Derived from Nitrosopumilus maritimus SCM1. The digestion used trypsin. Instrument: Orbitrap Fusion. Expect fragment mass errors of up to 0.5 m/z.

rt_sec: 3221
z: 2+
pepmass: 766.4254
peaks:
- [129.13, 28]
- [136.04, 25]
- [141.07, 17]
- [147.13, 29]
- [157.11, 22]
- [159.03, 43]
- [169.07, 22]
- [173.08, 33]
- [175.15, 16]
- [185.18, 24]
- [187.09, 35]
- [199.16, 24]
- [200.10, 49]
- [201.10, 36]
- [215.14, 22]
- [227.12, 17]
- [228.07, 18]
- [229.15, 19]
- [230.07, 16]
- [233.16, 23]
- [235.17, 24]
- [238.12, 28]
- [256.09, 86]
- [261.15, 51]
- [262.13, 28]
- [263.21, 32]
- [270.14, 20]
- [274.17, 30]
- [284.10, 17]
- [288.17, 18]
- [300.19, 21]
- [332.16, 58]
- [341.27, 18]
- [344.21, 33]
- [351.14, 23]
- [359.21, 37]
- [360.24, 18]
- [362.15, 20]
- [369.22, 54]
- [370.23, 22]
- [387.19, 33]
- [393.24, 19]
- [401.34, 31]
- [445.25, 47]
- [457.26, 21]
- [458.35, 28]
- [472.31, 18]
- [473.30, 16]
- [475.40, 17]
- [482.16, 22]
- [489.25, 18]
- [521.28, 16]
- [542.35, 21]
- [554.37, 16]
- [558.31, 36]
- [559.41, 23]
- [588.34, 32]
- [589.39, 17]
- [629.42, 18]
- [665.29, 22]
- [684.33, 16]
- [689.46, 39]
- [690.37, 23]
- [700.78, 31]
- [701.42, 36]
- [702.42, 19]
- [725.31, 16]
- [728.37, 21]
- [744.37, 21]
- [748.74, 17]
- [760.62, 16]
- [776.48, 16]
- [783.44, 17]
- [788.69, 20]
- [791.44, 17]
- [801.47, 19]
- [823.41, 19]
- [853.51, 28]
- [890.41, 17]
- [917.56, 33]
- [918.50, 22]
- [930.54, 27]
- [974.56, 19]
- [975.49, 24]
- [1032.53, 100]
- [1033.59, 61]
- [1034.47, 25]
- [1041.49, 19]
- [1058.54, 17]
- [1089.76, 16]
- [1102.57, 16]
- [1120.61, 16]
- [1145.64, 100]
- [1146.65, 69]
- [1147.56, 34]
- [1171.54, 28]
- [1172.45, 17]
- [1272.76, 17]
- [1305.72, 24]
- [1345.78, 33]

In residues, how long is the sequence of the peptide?
Residue count: 14.

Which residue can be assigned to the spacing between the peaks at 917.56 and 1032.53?
Delta = 114.97; match: aspartate (D) (residue mass 115.03).

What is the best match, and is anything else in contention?
VSSIIDEVMLLANK
Confidence: secure

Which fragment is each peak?
mz,ion
147.13,y1
261.15,y2
332.16,y3
445.25,y4
558.31,y5
689.46,y6
917.56,y8
1032.53,y9
1145.64,y10
1345.78,y12
187.09,b2
274.17,b3
387.19,b4
744.37,b7
974.56,b9
129.13,y1-H2O
169.07,b2-H2O
256.09,b3-H2O
369.22,b4-H2O
159.03,a2
359.21,a4
472.31,a5
690.37,y6 isotope
918.50,y8 isotope
1033.59,y9 isotope
1146.65,y10 isotope

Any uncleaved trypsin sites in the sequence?
Zero.